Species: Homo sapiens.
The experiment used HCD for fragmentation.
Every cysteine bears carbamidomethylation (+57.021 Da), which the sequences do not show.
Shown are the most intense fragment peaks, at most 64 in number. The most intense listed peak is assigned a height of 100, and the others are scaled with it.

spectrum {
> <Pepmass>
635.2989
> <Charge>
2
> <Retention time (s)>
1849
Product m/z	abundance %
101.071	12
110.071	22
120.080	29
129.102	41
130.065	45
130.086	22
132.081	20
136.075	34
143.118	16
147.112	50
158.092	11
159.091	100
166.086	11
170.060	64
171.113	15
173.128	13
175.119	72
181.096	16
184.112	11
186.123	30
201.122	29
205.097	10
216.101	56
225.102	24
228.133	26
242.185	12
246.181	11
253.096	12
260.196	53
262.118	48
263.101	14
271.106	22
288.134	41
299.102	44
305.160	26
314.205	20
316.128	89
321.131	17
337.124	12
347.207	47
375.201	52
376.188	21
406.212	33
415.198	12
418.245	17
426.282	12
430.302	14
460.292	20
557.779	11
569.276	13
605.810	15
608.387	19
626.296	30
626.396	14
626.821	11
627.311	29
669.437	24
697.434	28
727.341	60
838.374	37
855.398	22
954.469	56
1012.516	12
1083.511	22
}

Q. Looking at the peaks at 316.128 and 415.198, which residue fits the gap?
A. Taking the difference yields 99.070, in agreement with valine (V), residue mass 99.068.

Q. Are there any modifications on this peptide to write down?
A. No reportable modification.

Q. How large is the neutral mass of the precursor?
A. That works out to 1268.583 Da: (m/z − 1.00728) × 2.

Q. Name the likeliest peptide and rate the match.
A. WEVQTGYCVK
Match probability: 99%

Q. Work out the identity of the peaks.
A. 101.071 imm Q, 129.102 y1-18, 130.086 y1-17, 136.075 imm Y, 147.112 y1, 159.091 imm W, 246.181 y2, 288.134 a2, 316.128 b2, 406.212 y3, 415.198 b3, 569.276 y4, 626.296 y5, 727.341 y6, 838.374 y7-17, 855.398 y7, 954.469 y8, 1083.511 y9

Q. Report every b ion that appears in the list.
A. b2 and b3.

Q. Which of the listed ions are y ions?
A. y1, y2, y3, y4, y5, y6, y7, y8 and y9.